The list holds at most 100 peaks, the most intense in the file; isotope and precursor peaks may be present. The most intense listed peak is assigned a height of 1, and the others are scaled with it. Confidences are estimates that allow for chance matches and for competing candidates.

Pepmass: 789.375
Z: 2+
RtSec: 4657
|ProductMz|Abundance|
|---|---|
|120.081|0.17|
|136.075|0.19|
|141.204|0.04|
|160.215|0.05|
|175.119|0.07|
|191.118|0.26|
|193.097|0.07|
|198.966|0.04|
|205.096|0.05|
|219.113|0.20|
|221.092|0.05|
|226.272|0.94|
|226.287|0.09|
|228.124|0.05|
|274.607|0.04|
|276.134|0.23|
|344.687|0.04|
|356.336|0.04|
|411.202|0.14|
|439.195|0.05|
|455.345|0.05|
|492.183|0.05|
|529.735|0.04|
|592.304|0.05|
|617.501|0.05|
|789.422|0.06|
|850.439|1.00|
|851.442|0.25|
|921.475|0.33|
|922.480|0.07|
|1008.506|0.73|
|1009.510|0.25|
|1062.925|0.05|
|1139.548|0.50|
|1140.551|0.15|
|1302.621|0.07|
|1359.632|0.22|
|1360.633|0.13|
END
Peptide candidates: {"AFGYMSAPNTYISR": "99%"}
Modified residues: none | Elemental formula: C71H104N18O21S | Calculated monoisotopic mass: 1576.7344 Da | Intensity explained: 76% | Bond coverage: 7 of 13 | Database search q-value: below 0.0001 | Protein: 1,4-alpha-glucan branching enzyme (CHLRE_10g444700v5, A0A2K3DAR1) | Location: 733-746 | Observed mass: 1576.735 Da
Fragment ions:
mz,ion
120.081,immonium F
136.075,immonium Y
175.119,y1+
191.118,a2+
193.097,internal-GY-CO
205.096,internal-FG
219.113,b2+
221.092,internal-GY
276.134,b3+
411.202,a4+
439.195,b4+
850.439,y7+
851.442,y7+ iso1
921.475,y8+
922.480,y8+ iso1
1008.506,y9+
1009.510,y9+ iso1
1139.548,y10+
1140.551,y10+ iso1
1302.621,y11+
1359.632,y12+
1360.633,y12+ iso1

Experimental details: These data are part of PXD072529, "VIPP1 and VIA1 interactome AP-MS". Species listed for the study: Synechocystis sp. PCC 6803 and Chlamydomonas reinhardtii. Sample conditions: extract: co-immunoprecipitation eluate, in-gel trypsin digest. Proteins were proteolysed with trypsin. Acquired with HCD fragmentation.